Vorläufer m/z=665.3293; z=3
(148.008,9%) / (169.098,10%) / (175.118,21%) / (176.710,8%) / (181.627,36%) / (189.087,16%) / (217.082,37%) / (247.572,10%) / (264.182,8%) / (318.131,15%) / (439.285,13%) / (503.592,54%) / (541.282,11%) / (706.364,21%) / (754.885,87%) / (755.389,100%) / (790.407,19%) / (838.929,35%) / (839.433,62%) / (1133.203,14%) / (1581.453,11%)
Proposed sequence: SETPAPGMNGAIEVPRPDR - 90%
Mods: none
Explained intensity: 71%
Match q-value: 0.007
Observed mass: 1992.966 Da
Residues the ladder does not order: S1-E2, G7-D18
Peaks accounted for: 169.098 [int. PA], 175.118 [y1], 189.087 [a2], 217.082 [b2], 318.131 [b3], 706.364 [y13++], 754.885 [y14++], 755.389 [y14++ isotope], 790.407 [y15++], 838.929 [y16++], 839.433 [y16++ isotope]

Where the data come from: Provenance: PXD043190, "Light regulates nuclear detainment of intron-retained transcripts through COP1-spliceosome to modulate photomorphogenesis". Sample from Arabidopsis thaliana. Experimental condition: genotype: DCS1 overexpression (YFP tag); treatment: immunoprecipitation bait DCS1 (YFP tag). The peptides result from digestion with trypsin. Instrument = Orbitrap Fusion; fragmentation = HCD.